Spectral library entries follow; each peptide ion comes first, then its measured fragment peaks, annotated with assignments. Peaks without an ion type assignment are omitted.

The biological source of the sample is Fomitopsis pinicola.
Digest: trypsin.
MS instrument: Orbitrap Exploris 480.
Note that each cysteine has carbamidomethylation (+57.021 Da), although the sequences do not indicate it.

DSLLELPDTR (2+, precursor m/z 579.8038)
175.1196	26	y1
276.1672	100	y2
298.1403	50	b3-H2O
316.1530	29	b3
488.2488	32	y4
601.3340	33	y5
730.3737	77	y6
843.4550	49	y7
Conf.: confident